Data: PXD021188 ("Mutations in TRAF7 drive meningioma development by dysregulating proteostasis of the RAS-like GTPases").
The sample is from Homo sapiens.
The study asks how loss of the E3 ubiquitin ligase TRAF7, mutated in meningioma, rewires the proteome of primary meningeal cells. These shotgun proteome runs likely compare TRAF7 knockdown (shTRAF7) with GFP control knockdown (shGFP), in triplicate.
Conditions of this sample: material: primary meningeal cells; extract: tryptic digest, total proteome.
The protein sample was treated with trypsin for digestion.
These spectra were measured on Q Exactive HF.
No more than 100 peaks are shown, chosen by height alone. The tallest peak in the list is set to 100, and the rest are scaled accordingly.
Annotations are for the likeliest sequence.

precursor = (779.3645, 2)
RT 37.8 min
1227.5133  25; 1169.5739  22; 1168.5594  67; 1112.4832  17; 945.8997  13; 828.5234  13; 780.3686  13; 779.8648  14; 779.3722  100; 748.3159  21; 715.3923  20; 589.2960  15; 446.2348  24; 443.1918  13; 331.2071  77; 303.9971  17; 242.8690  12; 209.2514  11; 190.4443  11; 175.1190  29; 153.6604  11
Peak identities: y1 175.1190; y3 331.2071; y4 446.2348; b10 1112.4832; b11 1227.5133
Interpretation: RSVQEGENPDDGVR (low)